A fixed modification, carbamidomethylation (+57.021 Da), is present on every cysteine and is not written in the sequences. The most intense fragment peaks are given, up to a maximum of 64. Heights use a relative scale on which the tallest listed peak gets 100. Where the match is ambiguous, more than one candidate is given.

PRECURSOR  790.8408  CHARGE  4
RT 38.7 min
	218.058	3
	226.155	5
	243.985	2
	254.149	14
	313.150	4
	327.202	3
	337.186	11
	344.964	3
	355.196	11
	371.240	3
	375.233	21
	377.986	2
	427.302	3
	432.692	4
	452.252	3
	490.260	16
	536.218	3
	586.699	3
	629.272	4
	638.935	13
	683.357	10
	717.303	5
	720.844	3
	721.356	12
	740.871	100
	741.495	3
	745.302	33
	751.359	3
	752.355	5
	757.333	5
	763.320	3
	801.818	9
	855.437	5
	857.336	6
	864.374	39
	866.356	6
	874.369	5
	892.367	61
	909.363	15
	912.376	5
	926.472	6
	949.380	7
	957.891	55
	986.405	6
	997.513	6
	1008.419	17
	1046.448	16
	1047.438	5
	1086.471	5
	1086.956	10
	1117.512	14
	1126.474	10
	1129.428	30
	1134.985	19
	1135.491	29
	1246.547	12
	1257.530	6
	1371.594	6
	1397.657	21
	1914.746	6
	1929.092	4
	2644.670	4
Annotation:
- 375.233: y3 +TVR
- 490.260: y4 +D
- 752.355: y6 +FD
- 912.376: y7 +C
- 1129.428: y9 +GC
- 1257.530: y10 +K
- 629.272: y10++
- 1371.594: y11 +N
- 801.818: y13++ +CA
- 909.363: y15++ +SQ
- 957.891: y16++ +P
- 638.935: y16+++
- 1008.419: y17++ +T
- 1086.471: y19++ +GV
- 1134.985: y20++ +P
- 745.302: b6
- 892.367: b7 +F
- 1046.448: b9 +PG
- 1246.547: b11 +VT
- 857.336: y14-NH3++
- 949.380: y16-NH3++
- 1126.474: y20-NH3++
- 874.369: b7-H2O
- 717.303: a6
- 864.374: a7
- 218.058: internal-CG
- 254.149: internal-PGV
- 313.150: internal-PSQ
- 355.196: internal-PGVT
- 452.252: internal-PGVTP
- 1135.491: y20++ isotope
Top candidate: ERQNCGFPGVTPSQCANKGCCFDDTVR - very strong
Modified residues: only the fixed ones | Monoisotopic mass: 3159.3379 Da | Explained intensity: 64% | From protein: Trefoil factor 1 (TFF1, P04155) | Organism: Homo sapiens | Precursor neutral mass: 3159.334 Da | Residues whose order the peaks leave open: E1-G6, S13-Q14, C15-A16, G19-C20, F22-D23, T25-R27

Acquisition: The sample was taken from Homo sapiens. Proteolysis: trypsin. Fragmentation type: HCD.